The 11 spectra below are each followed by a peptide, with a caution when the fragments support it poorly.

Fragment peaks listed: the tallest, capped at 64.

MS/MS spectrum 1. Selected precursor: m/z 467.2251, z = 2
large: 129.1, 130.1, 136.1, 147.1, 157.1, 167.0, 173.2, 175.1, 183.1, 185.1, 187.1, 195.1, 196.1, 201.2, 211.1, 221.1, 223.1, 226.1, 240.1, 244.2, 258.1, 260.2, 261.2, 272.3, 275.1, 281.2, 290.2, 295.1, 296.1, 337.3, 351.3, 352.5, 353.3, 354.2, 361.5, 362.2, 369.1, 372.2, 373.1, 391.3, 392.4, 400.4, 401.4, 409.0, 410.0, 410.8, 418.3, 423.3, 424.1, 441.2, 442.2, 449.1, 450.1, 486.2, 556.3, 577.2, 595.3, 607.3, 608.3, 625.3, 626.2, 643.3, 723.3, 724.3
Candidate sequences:
* LPPSS[Phospho]PQK: moderate, 80%
* LPPS[Phospho]SPQK: very weak, 15%
Peak annotations under the best match: 441.2 -> y4-H3PO4 | 410.8 -> y7²⁺ | 129.1 -> y1-H2O | 147.1 -> y1 | 723.3 -> y6 | 183.1 -> a2 | 372.2 -> y3 | 275.1 -> y2 | 625.3 -> y6-H3PO4 | 290.2 -> b3-H2O | 211.1 -> b2 | 442.2 -> y4-H3PO4 iso1 | 724.3 -> y6 iso1 | 258.1 -> y2-NH3 | 418.3 -> p-H3PO4²⁺ | 626.2 -> y5

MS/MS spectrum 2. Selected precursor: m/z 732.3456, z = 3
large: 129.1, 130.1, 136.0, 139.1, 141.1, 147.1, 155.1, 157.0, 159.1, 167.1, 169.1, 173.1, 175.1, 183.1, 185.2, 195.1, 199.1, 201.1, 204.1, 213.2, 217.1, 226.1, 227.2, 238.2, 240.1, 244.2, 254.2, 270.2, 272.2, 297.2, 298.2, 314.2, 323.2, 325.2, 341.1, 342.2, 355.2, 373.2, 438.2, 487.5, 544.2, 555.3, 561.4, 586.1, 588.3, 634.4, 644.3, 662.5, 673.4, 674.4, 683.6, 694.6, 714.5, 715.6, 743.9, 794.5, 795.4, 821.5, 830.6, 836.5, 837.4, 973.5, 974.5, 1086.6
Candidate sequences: unidentified

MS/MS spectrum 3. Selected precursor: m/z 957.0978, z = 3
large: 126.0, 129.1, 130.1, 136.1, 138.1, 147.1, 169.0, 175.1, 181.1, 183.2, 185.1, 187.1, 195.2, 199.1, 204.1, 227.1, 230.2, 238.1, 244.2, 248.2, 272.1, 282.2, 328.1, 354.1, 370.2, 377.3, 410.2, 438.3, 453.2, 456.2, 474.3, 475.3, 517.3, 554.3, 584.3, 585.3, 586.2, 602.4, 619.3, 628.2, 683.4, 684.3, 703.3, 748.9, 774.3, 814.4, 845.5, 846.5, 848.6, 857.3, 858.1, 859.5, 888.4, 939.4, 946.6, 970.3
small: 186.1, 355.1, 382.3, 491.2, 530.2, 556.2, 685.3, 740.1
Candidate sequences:
* T[Phospho]PTGNVWMTHEEMESLTAATKPETK: very weak, 30%
* TPT[Phospho]GNVWMTHEEMESLTAATKPETK: very weak, 25%
* TPTGNVWMTHEEMES[Phospho]LTAATKPETK: very weak, 20%
* TPTGNVWMT[Phospho]HEEMESLTAATKPETK: very weak, 15%
Peak annotations under the best match: 474.3 -> y4 | 683.4 -> b12-H3PO4²⁺ | 129.1 -> y1-H2O | 248.2 -> y2 | 946.6 -> y9 | 230.2 -> y2-H2O | 748.9 -> b13-H3PO4²⁺ | 181.1 -> b2-H3PO4 | 475.3 -> y4 iso1 | 147.1 -> y1 | 585.3 -> y5-NH3 | 282.2 -> b3-H3PO4 | 845.5 -> y8 | 456.2 -> y4-H2O | 602.4 -> y5 | 703.3 -> y6 | 453.2 -> b5-H3PO4 | 377.3 -> y3 | 554.3 -> b10-H3PO4²⁺ | 584.3 -> y5-H2O

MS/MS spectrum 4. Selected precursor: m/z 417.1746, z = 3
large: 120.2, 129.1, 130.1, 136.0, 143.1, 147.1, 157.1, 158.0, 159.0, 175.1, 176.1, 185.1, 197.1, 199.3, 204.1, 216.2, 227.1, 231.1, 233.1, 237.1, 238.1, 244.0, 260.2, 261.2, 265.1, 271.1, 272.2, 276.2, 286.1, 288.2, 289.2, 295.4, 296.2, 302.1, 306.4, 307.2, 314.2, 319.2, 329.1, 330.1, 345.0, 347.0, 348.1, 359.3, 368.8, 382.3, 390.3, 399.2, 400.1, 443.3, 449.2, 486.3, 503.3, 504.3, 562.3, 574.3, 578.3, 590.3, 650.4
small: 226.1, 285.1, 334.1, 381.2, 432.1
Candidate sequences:
* TYS[Phospho]DEASQLR: moderate, 75%
* T[Phospho]YSDEASQLR: very weak, 20%
Peak annotations under the best match: 175.1 -> y1 | 503.3 -> y4 | 157.1 -> y1-H2O | 288.2 -> y2 | 136.0 -> imm Y | 237.1 -> a2 | 368.8 -> b7-H3PO4²⁺ | 504.3 -> y4 iso1 | 449.2 -> b4-H3PO4 | 265.1 -> b2 | 574.3 -> y5 | 334.1 -> b3-H3PO4 | 432.1 -> b3

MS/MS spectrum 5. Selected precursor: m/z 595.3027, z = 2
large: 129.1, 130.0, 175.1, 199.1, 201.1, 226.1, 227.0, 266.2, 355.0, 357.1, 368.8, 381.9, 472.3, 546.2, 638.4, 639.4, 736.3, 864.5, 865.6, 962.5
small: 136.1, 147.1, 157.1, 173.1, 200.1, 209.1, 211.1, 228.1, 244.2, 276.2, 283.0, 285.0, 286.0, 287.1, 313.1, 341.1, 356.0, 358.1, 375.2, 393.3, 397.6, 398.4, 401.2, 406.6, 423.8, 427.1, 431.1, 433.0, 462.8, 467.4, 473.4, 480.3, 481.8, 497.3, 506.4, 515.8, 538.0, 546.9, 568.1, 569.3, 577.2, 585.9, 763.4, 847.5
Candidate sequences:
* KVPEPS[Phospho]PVTR: very strong, 99%
Precursor mass error: +0.4 ppm; Order taken from the database: K1-V2, P3-E4, P5-S6
Peak annotations: 864.5 -> y8-H3PO4 | 638.4 -> y6-H3PO4 | 368.8 -> y6²⁺ | 472.3 -> y4 | 962.5 -> y8 | 175.1 -> y1 | 736.3 -> y6 | 276.2 -> y2 | 481.8 -> y8²⁺ | 211.1 -> b2-NH3 | 473.4 -> y4 iso1 | 375.2 -> y3 | 157.1 -> y1-H2O

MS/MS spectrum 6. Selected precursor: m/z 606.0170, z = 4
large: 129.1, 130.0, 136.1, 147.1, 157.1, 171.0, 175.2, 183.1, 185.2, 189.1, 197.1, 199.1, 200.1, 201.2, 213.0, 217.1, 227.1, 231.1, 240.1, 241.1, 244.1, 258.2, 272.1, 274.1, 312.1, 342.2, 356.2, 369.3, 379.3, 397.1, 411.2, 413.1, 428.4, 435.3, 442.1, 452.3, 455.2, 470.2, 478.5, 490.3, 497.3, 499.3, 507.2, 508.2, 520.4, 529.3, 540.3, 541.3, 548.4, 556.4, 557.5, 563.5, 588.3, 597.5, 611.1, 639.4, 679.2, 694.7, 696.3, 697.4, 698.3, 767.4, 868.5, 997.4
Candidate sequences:
* SEQPEEVLS[Phospho]SEEETAGVEHVR: weak, 50%
* SEQPEEVLSS[Phospho]EEETAGVEHVR: weak, 45%
Peak annotations under the best match: 696.3 -> y6 | 199.1 -> b2-H2O | 540.3 -> y4 | 767.4 -> y7 | 175.2 -> y1 | 868.5 -> y8 | 274.1 -> y2 | 697.4 -> y6 iso1 | 499.3 -> y9²⁺ | 442.1 -> b4 | 997.4 -> y9 | 217.1 -> b2 | 411.2 -> y3 | 639.4 -> y5 or b11-H2O²⁺ | 157.1 -> y1-H2O | 189.1 -> a2

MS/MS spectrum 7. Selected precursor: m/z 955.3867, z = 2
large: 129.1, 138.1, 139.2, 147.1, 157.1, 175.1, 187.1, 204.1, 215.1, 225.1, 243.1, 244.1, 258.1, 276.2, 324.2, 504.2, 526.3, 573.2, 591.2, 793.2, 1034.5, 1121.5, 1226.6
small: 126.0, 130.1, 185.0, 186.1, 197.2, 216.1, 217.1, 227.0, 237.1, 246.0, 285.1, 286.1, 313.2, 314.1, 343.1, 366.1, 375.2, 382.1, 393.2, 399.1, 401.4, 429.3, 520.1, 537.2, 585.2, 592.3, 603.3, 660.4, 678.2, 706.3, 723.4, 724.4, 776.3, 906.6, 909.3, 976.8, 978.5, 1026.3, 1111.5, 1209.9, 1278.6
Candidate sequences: unidentified

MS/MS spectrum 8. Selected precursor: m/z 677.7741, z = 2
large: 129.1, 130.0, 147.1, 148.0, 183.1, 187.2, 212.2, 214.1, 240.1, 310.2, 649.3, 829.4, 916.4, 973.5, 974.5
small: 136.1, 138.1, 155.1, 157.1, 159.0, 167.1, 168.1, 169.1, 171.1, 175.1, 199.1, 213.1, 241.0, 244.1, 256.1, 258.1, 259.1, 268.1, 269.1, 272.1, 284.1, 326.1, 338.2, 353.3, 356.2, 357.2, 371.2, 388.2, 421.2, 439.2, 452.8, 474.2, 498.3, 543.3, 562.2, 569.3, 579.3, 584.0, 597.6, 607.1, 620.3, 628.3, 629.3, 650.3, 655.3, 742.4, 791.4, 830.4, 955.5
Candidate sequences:
* TS[Phospho]IGSSSSEEYK: moderate, 70%
* T[Phospho]SIGSSSSEEYK: very weak, 30%
Peak annotations under the best match: 973.5 -> y9 | 974.5 -> y9 iso1 | 130.0 -> y1-NH3 | 310.2 -> y2 | 129.1 -> y1-H2O | 829.4 -> y7 | 147.1 -> y1 | 916.4 -> y8 | 269.1 -> b2 | 655.3 -> y5 | 439.2 -> b4 or y3 | 136.1 -> imm Y | 742.4 -> y6 | 171.1 -> b2-H3PO4 | 421.2 -> b4-H2O | 830.4 -> y7 iso1

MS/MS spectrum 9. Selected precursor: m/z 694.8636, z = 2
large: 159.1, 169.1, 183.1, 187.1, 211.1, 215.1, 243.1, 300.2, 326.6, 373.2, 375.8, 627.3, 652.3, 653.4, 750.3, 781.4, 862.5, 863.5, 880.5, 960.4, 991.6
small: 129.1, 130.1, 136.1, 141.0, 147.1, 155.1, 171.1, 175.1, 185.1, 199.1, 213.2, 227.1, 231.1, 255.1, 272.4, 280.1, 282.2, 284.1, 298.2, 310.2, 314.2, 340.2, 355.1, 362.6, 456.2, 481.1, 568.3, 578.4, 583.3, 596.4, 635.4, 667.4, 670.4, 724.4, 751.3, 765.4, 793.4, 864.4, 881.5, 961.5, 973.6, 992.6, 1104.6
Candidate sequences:
* SVIEPLPVT[Phospho]PTR: strong, 95%
Precursor mass error: +1.0 ppm; Order taken from the database: S1-V2, P5-L6, V8-T9, P10-T11
Peak annotations: 862.5 -> y8-H3PO4 | 187.1 -> b2 | 652.3 -> y6-H3PO4 | 159.1 -> a2 | 373.2 -> y3 | 375.8 -> y6²⁺ | 750.3 -> y6 | 300.2 -> b3 | 960.4 -> y8 | 991.6 -> y9-H3PO4 | 653.4 -> y5 | 169.1 -> b2-H2O | 175.1 -> y1 | 456.2 -> y4-H3PO4 | 751.3 -> y6 iso1 | 961.5 -> y8 iso1 | 282.2 -> b3-H2O | 992.6 -> y9-H3PO4 iso1 | 765.4 -> y7-H3PO4 | 1104.6 -> y10-H3PO4

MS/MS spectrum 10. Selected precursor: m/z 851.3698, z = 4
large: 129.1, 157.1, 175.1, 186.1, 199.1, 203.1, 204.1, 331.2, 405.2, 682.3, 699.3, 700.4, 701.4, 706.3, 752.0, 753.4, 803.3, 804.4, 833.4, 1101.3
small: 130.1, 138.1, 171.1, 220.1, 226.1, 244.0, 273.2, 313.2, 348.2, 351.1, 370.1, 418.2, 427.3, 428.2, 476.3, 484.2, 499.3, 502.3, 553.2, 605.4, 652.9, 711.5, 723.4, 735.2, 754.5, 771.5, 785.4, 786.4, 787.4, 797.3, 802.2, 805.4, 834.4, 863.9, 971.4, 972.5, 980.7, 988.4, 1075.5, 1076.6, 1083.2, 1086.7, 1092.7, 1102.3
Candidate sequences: not identified

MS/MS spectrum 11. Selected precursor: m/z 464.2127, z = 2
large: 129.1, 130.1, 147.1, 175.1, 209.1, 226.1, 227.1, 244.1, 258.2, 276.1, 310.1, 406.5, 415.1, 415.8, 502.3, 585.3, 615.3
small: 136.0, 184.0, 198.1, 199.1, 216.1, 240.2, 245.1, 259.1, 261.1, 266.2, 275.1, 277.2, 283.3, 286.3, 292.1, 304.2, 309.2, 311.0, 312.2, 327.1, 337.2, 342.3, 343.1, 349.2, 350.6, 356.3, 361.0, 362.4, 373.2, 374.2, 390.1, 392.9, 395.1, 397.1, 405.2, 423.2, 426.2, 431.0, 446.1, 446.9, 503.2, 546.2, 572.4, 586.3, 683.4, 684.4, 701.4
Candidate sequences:
* KES[Phospho]LENK: moderate, 75%
* KETSS[Phospho]APK: very weak, 5%
* KETS[Phospho]SAPK: very weak, 5%
Peak annotations under the best match: 129.1 -> y1-H2O | 244.1 -> y2-NH3 | 258.2 -> b2 | 147.1 -> y1 | 261.1 -> y2 | 240.2 -> b2-H2O | 327.1 -> b3-H3PO4 | 683.4 -> b6-H3PO4 | 397.1 -> a3 | 572.4 -> y5-H3PO4 | 701.4 -> y6-H3PO4 | 390.1 -> y3 | 373.2 -> y3-NH3

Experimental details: Organism of origin: Mus musculus. MS used: Orbitrap Fusion Lumos. Fragment tolerance: 0.5 m/z.